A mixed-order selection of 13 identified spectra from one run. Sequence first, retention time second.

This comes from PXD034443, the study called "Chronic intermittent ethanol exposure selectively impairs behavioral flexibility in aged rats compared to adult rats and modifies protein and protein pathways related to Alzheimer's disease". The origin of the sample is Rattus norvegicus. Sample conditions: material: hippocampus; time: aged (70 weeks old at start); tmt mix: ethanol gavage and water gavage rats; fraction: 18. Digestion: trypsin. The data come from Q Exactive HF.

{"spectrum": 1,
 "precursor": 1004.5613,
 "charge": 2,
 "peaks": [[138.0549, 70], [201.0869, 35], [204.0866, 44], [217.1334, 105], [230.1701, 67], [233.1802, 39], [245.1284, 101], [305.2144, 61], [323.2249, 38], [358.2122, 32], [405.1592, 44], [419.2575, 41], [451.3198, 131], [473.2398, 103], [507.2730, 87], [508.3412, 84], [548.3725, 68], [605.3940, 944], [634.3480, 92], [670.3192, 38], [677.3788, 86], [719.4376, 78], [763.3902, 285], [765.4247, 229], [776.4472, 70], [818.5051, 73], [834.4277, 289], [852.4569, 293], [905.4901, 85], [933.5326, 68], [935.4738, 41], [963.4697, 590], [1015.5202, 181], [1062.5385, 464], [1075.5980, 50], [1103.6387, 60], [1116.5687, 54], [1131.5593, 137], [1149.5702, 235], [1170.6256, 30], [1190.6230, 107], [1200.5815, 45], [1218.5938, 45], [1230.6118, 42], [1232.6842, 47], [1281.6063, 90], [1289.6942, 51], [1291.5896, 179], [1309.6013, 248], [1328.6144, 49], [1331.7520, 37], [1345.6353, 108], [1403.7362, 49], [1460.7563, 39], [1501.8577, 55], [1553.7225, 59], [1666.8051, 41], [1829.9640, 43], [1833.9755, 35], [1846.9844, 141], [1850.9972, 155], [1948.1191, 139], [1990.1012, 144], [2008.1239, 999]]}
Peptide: (tmtpro)-SDGIVEGIDVNGPK(tmtpro) (99%)
Marked peaks:
2008.1239 precursor
605.3940 y3
451.3198 y1
1190.6230 b9
507.2730 b2
677.3788 b4
905.4901 b6
719.4376 y4
818.5051 y5
776.4472 b5
548.3725 y2
933.5326 y6
305.2144 whole tag
1103.6387 y8
1501.8577 y12
1289.6942 b10
1075.5980 b8
1403.7362 b11
1232.6842 y9
1460.7563 b12
1331.7520 y10
RT: 66.7 min

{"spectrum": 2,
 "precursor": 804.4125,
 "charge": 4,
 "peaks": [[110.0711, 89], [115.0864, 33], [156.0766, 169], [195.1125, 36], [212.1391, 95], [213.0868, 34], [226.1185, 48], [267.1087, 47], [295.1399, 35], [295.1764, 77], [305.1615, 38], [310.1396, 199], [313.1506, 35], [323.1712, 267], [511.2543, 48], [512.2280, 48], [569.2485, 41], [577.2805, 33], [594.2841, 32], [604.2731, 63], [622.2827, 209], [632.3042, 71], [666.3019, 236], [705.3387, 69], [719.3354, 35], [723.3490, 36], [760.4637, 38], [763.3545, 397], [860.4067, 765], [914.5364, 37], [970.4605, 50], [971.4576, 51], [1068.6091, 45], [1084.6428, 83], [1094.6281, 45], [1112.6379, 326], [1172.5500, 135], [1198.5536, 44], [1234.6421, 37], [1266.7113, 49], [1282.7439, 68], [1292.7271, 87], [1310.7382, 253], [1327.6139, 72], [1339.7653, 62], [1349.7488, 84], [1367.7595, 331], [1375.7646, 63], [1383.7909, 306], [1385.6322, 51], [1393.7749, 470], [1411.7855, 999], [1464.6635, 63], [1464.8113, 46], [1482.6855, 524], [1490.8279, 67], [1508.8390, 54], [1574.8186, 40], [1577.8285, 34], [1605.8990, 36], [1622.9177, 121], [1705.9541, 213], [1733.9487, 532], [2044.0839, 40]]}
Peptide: (tmtpro)-RPTTPGPTPTTPPQPPDPSQPPPGPMQH (99%)
Marked peaks:
1411.7855 b11
860.4067 y8
1733.9487 b14
1393.7749 b11-18
763.3545 y7
1112.6379 b8
1383.7909 a11
323.1712 int(PPQ)
1310.7382 b10
666.3019 y6
1705.9541 a14
622.2827 int(PPDPSQ)
310.1396 int(PPD)
156.0766 y1
1172.5500 y11
110.0711 H immonium
1292.7271 b10-18
1084.6428 a8
632.3042 int(PPQPPD)
1282.7439 a10
1490.8279 b12-18
1464.6635 y14-17
1508.8390 b12
512.2280 y4
226.1185 int(PQ)
267.1087 y2-17
1094.6281 b8-18
569.2485 y5
760.4637 b4
914.5364 b6
1605.8990 b13
195.1125 int(PP)
313.1506 int(PSQ)
295.1399 int(PSQ-18)
213.0868 int(PD)
577.2805 int(PPPGPM)
RT: 49.6 min

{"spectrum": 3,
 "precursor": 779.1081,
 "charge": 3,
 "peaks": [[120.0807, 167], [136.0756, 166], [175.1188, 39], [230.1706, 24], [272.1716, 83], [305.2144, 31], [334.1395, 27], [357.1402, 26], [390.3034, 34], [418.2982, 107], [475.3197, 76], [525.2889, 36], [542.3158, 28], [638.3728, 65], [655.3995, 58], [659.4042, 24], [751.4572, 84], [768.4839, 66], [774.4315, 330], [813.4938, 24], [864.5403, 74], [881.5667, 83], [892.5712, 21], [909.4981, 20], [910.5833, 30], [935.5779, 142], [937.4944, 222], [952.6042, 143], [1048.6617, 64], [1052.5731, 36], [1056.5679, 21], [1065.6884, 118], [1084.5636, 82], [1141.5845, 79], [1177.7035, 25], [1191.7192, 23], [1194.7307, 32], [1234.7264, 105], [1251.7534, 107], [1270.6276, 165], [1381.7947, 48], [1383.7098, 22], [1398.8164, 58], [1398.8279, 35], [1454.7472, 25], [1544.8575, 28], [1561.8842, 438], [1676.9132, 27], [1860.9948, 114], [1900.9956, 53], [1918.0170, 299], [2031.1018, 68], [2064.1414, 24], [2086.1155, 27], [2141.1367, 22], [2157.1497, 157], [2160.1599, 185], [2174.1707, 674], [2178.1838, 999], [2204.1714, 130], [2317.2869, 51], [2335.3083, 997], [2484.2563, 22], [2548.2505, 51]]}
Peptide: (tmtpro)-LGPSDYFGEIALLLNRPR (99%)
Marked peaks:
2335.3083 precursor
1561.8842 y13
774.4315 b5
1918.0170 y17
937.4944 b6
120.0807 F immonium
136.0756 Y immonium
1270.6276 b9
952.6042 y8
935.5779 y8-17
1065.6884 y9
1860.9948 y16
418.2982 b1
1251.7534 y11
1234.7264 y11-17
751.4572 y6-17
272.1716 y2
881.5667 y7
1084.5636 b7
1141.5845 b8
475.3197 b2
864.5403 y7-17
768.4839 y6
638.3728 y5-17
1048.6617 y9-17
655.3995 y5
1398.8164 y12
1900.9956 y17-17
1381.7947 y12-17
175.1188 y1
525.2889 y4-17
390.3034 a1
1194.7307 y10
305.2144 whole tag
1544.8575 y13-17
542.3158 y4
334.1395 int(FGE)
1676.9132 y14
357.1402 int(GPSD)
1177.7035 y10-17
1454.7472 b11
2064.1414 b16
659.4042 b4
1383.7098 b10
1056.5679 a7
909.4981 a6
RT: 97.1 min

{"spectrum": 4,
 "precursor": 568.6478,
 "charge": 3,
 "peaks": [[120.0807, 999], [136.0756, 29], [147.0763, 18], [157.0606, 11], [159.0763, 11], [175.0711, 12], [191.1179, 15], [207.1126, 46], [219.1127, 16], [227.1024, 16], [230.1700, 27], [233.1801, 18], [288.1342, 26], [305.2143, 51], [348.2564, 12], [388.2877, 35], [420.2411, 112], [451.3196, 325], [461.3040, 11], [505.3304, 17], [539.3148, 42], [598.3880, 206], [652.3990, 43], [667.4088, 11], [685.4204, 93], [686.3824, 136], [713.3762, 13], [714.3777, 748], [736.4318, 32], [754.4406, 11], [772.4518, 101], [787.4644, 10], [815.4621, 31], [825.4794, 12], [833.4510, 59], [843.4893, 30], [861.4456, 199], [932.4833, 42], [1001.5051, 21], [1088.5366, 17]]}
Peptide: (tmtpro)-DFFFASSFK(tmtpro) (99%)
Marked peaks:
120.0807 F immonium
714.3777 b3
451.3196 y1
598.3880 y2
861.4456 b4
686.3824 a3
420.2411 b1
772.4518 y4
685.4204 y3
833.4510 a4
305.2143 whole tag
932.4833 b5
539.3148 a2
843.4893 y5
1001.5051 b6-18
147.0763 int(SS-28)
1088.5366 b7-18
219.1127 int(FA)
191.1179 int(FA-28)
825.4794 y5-18
175.0711 int(SS)
157.0606 int(SS-18)
754.4406 y4-18
667.4088 y3-18
159.0763 int(AS)
RT: 88.4 min

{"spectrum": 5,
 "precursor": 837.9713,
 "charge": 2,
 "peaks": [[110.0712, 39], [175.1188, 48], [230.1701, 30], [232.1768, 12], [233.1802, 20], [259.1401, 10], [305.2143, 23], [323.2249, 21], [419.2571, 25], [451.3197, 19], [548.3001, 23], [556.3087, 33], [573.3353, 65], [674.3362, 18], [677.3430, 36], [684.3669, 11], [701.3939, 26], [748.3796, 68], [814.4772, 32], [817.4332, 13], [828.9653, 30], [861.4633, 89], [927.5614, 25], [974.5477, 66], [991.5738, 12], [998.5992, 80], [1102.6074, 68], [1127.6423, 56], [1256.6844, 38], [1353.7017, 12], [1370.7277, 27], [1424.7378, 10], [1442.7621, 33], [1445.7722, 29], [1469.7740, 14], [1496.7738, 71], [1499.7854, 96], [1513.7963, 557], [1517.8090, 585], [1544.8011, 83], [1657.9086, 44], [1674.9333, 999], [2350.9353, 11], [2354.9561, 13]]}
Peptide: (tmtpro)-NEEALLQPSLTR (99%)
Marked peaks:
1674.9333 precursor
861.4633 b5
998.5992 y9
748.3796 b4
1102.6074 b7
974.5477 b6
573.3353 y5
1127.6423 y10
175.1188 y1
1256.6844 y11
677.3430 b3
556.3087 y5-17
814.4772 y7
828.9653 precursor-18^2+
701.3939 y6
927.5614 y8
419.2571 b1
305.2143 whole tag
548.3001 b2
684.3669 y6-17
259.1401 y2-17
RT: 61.0 min

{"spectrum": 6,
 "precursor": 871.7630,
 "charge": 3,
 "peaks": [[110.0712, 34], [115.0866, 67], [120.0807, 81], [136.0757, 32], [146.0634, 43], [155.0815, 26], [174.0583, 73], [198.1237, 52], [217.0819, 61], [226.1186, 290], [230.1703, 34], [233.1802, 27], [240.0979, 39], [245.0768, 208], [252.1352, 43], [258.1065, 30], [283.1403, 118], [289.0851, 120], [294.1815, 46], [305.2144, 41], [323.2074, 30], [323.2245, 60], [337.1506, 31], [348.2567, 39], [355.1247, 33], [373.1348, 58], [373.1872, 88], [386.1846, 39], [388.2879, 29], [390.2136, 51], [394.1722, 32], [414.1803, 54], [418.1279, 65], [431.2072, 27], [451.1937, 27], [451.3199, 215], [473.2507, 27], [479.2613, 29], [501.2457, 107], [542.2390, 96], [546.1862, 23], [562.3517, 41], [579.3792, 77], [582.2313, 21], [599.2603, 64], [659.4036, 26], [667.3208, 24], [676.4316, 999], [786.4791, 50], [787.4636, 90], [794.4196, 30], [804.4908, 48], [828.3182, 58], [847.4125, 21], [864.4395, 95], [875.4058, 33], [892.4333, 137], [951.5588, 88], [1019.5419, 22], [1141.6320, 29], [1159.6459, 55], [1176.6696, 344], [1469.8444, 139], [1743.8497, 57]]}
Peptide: (ac)-MDEQPQGMQGPPVPQFQPQK(tmtpro) (99%)
Marked peaks:
676.4316 y3
1176.6696 y7
226.1186 int(QP)
451.3199 y1
245.0768 int(DE)
1469.8444 y10
289.0851 b2
283.1403 int(PQG)
501.2457 int(PQFQ)
542.2390 int(PQGMQ)
787.4636 y4-17
373.1872 int(PQF)
951.5588 y5
120.0807 F immonium
579.3792 y2
174.0583 b1
418.1279 b3
599.2603 int(PQGMQG)
217.0819 int(DE-28)
373.1348 int(DEQ)
828.3182 b7
1159.6459 y7-17
414.1803 int(PQGM)
198.1237 int(QP-28)
786.4791 y4-18
804.4908 y4
294.1815 int(PPV)
252.1352 int(GPP)
146.0634 a1
562.3517 y2-17
305.2144 whole tag
240.0979 int(EQ-18)
355.1247 int(DEQ-18)
258.1065 int(EQ)
659.4036 y3-17
155.0815 int(GP)
546.1862 b4
RT: 84.1 min

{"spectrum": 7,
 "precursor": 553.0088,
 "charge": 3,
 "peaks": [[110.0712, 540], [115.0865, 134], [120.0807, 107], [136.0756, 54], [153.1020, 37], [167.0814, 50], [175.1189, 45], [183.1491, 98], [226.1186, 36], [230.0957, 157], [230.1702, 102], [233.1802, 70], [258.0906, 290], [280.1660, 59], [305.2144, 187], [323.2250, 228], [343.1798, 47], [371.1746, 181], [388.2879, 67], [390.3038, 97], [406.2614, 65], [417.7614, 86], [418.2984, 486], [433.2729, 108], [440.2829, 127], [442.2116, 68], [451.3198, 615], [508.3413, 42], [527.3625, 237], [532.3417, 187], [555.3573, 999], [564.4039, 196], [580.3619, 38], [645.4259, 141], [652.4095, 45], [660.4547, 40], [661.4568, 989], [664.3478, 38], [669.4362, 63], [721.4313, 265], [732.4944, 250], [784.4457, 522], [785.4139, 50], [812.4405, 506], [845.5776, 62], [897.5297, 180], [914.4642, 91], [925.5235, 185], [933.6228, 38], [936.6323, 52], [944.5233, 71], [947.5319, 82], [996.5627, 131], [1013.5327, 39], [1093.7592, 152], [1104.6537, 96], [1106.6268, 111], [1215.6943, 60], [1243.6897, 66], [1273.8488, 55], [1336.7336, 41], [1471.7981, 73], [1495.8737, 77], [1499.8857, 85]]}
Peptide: (tmtpro)-LHPC(cam)LAPIK(tmtpro) (99%)
Marked peaks:
555.3573 b2
661.4568 y3
451.3198 y1
110.0712 H immonium
784.4457 a4
812.4405 b4
418.2984 b1
258.0906 int(PC(cam))
732.4944 y4
527.3625 a2
564.4039 y2
305.2144 whole tag
925.5235 b5
371.1746 int(PC(cam)L)
897.5297 a5
230.0957 int(PC(cam)-28)
996.5627 b6
390.3038 a1
442.2116 int(PC(cam)LA)
845.5776 y5
652.4095 b3
RT: 54.6 min

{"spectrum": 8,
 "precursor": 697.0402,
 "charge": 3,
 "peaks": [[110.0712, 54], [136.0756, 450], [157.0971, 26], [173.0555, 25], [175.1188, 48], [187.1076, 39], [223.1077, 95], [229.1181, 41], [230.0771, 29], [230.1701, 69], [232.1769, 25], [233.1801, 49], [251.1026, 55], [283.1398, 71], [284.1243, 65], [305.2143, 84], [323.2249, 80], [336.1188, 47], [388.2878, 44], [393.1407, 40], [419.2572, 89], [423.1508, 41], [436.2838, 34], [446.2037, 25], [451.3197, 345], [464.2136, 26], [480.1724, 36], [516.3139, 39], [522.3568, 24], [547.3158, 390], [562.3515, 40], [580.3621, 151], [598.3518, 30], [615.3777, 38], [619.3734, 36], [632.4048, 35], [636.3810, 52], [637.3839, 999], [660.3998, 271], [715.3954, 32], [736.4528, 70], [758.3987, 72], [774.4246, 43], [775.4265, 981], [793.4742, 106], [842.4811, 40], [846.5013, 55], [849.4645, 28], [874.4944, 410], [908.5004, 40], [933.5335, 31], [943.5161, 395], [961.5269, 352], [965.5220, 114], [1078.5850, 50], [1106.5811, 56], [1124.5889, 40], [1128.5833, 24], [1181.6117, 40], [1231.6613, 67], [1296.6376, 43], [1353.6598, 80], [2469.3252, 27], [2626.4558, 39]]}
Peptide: (tmtpro)-NQLDVSYGDGVGEK(tmtpro) (99%)
Marked peaks:
637.3839 y3
775.4265 b4
136.0756 Y immonium
874.4944 b5
943.5161 b6-18
547.3158 b2
961.5269 b6
451.3197 y1
660.3998 b3
580.3621 y2
965.5220 y7
793.4742 y5
223.1077 int(SY-28)
419.2572 b1
305.2143 whole tag
1353.6598 b10
758.3987 b4-17
736.4528 y4
1106.5811 b7-18
846.5013 a5
251.1026 int(SY)
336.1188 int(YGD)
1296.6376 b9
229.1181 int(LD)
423.1508 int(SYGD)
1181.6117 b8
393.1407 int(YGDG)
1124.5889 b7
908.5004 y6
562.3515 y2-18
187.1076 int(VS)
619.3734 y3-18
632.4048 a3
933.5335 a6
230.0771 int(GDG)
157.0971 int(GV)
173.0555 int(GD)
1128.5833 y8
RT: 56.8 min

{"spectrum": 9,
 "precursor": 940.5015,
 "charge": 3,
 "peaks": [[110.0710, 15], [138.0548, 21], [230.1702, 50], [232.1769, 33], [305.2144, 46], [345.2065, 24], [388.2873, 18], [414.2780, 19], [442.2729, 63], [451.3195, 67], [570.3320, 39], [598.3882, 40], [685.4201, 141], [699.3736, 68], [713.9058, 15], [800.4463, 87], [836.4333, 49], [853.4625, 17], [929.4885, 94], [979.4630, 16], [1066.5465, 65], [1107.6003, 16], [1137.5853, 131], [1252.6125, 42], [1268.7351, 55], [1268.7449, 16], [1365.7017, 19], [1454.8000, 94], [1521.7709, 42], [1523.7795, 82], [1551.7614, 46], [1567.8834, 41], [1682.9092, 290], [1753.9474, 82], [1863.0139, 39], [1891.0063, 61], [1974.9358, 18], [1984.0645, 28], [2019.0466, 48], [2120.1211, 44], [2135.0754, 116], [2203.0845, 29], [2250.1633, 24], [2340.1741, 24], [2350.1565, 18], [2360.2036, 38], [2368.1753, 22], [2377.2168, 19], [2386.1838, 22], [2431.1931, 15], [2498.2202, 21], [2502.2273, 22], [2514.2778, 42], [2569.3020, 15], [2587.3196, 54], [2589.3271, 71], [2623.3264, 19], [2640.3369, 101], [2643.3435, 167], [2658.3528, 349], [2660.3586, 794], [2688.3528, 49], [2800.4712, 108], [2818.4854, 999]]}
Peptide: (tmtpro)-HQEHK(tmtpro)GEIDAHEDSFK(tmtpro) (99%)
Marked peaks:
1682.9092 b9
685.4201 y3
1137.5853 y7
2135.0754 b13
929.4885 y5
1454.8000 b7
800.4463 y4
1753.9474 b10
699.3736 b3
451.3195 y1
1066.5465 y6
442.2729 b1
1891.0063 b11
1268.7351 b5
836.4333 b4
1551.7614 y11
305.2144 whole tag
1252.6125 y8
1567.8834 b8
598.3882 y2
570.3320 b2
1863.0139 a11
2360.2036 y15-18
1984.0645 y12
2250.1633 y14
414.2780 a1
1365.7017 y9
110.0710 H immonium
RT: 28.9 min

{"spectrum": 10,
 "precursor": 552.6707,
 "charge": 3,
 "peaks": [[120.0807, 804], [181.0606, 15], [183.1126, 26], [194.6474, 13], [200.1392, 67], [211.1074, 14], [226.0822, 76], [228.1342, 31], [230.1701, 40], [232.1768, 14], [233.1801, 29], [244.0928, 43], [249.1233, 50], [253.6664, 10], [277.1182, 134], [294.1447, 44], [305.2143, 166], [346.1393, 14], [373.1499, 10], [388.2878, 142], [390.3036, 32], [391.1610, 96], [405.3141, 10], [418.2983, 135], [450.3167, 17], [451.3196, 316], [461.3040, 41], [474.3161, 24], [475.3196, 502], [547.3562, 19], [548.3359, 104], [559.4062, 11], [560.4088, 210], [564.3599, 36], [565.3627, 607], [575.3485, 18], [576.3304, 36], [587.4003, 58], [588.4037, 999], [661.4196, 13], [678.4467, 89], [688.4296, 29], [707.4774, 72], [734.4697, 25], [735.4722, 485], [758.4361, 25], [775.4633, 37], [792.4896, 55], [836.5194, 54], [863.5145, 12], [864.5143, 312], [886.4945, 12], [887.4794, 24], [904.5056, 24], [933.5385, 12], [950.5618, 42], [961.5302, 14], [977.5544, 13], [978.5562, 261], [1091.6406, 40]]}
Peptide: (tmtpro)-LGIFENLNK(tmtpro) (99%)
Marked peaks:
588.4037 b3
120.0807 F immonium
565.3627 y2
475.3196 b2
735.4722 b4
451.3196 y1
864.5143 b5
978.5562 b6
560.4088 a3
305.2143 whole tag
418.2983 b1
277.1182 int(FE)
548.3359 y2-17
391.1610 int(FEN)
678.4467 y3
226.0822 int(EN-18)
707.4774 a4
200.1392 int(NL-28)
792.4896 y4
836.5194 a5
249.1233 int(FE-28)
244.0928 int(EN)
950.5618 a6
1091.6406 b7
775.4633 y4-17
390.3036 a1
228.1342 int(NL)
904.5056 y5-17
547.3562 y2-18
961.5302 b6-17
661.4196 y3-17
373.1499 int(FEN-18)
RT: 82.3 min

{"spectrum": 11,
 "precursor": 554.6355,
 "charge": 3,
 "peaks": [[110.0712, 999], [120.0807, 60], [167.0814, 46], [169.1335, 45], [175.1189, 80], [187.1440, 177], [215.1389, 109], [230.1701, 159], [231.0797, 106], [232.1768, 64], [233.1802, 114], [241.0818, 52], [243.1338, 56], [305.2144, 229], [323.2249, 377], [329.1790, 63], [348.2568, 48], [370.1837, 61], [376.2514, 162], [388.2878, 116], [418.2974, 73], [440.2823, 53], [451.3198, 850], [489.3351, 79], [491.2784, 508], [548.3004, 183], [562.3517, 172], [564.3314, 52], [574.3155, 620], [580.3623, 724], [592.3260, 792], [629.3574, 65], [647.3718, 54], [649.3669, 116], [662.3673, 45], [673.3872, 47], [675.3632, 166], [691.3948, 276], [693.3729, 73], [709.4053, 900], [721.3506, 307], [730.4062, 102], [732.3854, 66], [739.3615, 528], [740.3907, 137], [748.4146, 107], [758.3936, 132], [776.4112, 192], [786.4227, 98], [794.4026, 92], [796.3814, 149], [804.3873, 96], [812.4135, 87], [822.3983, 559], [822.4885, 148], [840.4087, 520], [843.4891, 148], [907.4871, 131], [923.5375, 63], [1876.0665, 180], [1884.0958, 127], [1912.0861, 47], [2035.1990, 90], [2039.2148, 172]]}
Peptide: (tmtpro)-ADTM(ox)TLEEK(tmtpro) (99%)
Marked peaks:
709.4053 y3
451.3198 y1
592.3260 b3
580.3623 y2
574.3155 b3-18
822.3983 b5-18
739.3615 b4
840.4087 b5
491.2784 b2
721.3506 b4-18
691.3948 y3-18
305.2144 whole tag
776.4112 b5-64
187.1440 int(TL-28)
562.3517 y2-18
675.3632 b4-64
376.2514 b1
822.4885 y4
215.1389 int(TL)
812.4135 a5
923.5375 y5
243.1338 int(LE)
564.3314 a3
348.2568 a1
RT: 42.3 min

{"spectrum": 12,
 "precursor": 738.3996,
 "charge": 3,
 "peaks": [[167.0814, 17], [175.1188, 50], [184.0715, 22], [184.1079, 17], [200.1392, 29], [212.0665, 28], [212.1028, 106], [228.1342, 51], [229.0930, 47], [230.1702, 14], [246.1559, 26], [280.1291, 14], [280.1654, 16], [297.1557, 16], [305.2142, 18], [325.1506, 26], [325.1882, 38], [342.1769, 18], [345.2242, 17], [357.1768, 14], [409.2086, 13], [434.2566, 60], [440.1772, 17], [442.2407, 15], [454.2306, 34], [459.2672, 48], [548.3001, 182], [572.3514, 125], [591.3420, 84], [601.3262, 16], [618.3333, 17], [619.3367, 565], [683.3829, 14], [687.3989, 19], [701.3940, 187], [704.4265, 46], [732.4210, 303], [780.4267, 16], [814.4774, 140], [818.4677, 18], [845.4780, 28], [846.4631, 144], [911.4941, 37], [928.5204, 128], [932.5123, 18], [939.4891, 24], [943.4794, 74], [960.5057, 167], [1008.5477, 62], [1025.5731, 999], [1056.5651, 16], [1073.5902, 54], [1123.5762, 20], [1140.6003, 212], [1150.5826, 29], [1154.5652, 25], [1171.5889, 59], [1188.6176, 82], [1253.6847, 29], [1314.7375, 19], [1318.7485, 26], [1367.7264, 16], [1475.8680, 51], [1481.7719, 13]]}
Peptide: (tmtpro)-ENALNNLDPNIELNVAR (99%)
Marked peaks:
1025.5731 y9
619.3367 b3
732.4210 b4
1140.6003 y10
701.3940 y6
548.3001 b2
960.5057 b6
846.4631 b5
814.4774 y7
928.5204 y8
572.3514 y5
212.1028 int(PN)
591.3420 a3
1188.6176 b8
943.4794 b6-17
1008.5477 y9-17
434.2566 b1
1171.5889 b8-17
1073.5902 b7
228.1342 int(LN)
175.1188 y1
459.2672 y4
229.0930 int(NN)
704.4265 a4
325.1882 int(PNI)
911.4941 y8-17
454.2306 int(PNIE)
1253.6847 y11
200.1392 int(LN-28)
246.1559 y2
1123.5762 y10-17
305.2142 whole tag
932.5123 a6
342.1769 int(LNN)
818.4677 a5
345.2242 y3
184.1079 int(PN-28)
1367.7264 y12
601.3262 b3-18
1056.5651 b7-17
442.2407 y4-17
683.3829 y6-18
357.1768 int(NIE)
1481.7719 y13
RT: 78.7 min

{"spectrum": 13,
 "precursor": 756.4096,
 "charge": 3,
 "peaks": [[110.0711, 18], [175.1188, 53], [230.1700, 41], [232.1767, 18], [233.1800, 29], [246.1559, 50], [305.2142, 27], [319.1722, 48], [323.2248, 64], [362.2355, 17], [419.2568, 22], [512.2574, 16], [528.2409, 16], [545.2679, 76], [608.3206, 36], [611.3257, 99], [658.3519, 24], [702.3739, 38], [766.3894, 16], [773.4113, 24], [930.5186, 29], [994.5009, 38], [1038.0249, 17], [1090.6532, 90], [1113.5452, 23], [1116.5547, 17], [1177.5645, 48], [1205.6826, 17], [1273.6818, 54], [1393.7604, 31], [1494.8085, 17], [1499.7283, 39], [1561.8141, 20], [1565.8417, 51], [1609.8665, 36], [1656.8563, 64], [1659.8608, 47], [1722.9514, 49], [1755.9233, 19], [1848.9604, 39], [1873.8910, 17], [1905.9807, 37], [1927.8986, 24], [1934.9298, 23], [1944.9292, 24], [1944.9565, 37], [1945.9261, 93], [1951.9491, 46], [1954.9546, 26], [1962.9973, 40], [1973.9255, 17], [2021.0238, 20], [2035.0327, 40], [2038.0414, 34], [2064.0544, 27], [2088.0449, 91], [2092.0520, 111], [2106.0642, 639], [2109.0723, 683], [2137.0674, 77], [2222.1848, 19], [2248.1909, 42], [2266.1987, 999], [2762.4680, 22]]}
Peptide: (tmtpro)-GGPGEATSTDK(tmtpro)LPEGSR (99%)
Marked peaks:
1090.6532 y7
545.2679 y5
175.1188 y1
1565.8417 y12
1722.9514 b12
319.1722 y3
1177.5645 b10
1848.9604 y15
702.3739 b5
1905.9807 y16
1609.8665 b11
1393.7604 y10
305.2142 whole tag
658.3519 y6
773.4113 b6
419.2568 b2
362.2355 b1
1494.8085 y11
1205.6826 y8
528.2409 y5-17
RT: 35.3 min